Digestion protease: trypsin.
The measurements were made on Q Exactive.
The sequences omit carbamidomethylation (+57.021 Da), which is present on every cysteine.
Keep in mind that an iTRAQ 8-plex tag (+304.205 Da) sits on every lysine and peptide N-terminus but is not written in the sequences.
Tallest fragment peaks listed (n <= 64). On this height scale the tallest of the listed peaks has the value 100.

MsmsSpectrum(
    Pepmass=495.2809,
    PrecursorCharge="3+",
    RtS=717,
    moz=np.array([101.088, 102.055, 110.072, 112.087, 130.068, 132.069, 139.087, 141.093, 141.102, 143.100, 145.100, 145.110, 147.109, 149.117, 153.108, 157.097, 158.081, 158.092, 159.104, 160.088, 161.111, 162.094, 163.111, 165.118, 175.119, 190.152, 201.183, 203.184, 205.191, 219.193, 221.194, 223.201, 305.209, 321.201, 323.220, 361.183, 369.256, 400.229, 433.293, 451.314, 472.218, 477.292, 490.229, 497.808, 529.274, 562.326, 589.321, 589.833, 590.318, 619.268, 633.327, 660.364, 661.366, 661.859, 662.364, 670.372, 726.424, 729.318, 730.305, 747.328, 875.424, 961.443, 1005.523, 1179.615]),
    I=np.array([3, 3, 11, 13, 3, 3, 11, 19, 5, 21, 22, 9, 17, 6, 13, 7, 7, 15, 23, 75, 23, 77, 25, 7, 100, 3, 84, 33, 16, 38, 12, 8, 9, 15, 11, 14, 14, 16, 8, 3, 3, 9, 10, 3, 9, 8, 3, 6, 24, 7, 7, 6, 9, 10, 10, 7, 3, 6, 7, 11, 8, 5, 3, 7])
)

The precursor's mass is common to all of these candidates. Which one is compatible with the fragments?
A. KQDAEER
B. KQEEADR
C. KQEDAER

KQEEADR, choice B. Matched b and y ions stand at 5 for A, 9 for B and 7 for C.

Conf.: high
Peaks accounted for: y1+ +R (175.119), y3+ +AD (361.183), y4+ +E (490.229), y5+ +E (619.268), y6+ +Q (747.328), b1++ +K (369.256), b2++ +Q (433.293), b3++ +E (497.808), b4++ +E (562.326), y1-NH3+ (158.092), y4-H2O+ (472.218), y6-H2O+ (729.318), y6-NH3+ (730.305), E immonium (102.055), R-NH3 immonium (112.087)